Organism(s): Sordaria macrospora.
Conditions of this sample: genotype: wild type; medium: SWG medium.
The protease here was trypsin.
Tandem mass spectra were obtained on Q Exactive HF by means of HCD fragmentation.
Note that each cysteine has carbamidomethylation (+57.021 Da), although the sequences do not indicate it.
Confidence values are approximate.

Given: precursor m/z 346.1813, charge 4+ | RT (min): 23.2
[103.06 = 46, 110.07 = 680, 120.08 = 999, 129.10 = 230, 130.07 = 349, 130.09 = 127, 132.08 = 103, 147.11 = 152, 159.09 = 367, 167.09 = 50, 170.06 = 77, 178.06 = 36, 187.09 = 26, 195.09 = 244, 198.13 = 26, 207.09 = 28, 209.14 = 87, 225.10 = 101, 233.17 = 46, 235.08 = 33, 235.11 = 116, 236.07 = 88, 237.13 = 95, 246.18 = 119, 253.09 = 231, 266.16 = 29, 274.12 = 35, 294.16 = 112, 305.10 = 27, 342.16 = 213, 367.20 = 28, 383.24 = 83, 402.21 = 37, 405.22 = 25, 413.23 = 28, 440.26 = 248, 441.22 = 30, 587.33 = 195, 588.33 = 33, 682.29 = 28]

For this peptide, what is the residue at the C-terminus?
Lysine, K.

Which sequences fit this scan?
  DHKDWLFGHVK (0.99)

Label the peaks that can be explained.
mz,ion
147.11,y1
246.18,y2
383.24,y3
440.26,y4
587.33,y5
253.09,b2
129.10,y1-H2O
130.09,y1-NH3
235.08,b2-H2O
225.10,a2
167.09,GH-CO internal
195.09,GH internal
209.14,HV-CO internal
237.13,HV internal
266.16,HK internal
294.16,GHV internal
342.16,FGH internal
110.07,H immonium
120.08,F immonium
159.09,W immonium

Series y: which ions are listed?
y1, y2, y3, y4 and y5.

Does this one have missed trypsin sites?
1; cleavage was missed after K3.

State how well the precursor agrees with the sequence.
Since the calculated m/z is 346.1807, the error works out to +1.6 ppm.

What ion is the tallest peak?
The ion F immonium gives the peak at m/z 120.08; it corresponds to the immonium ion of phenylalanine.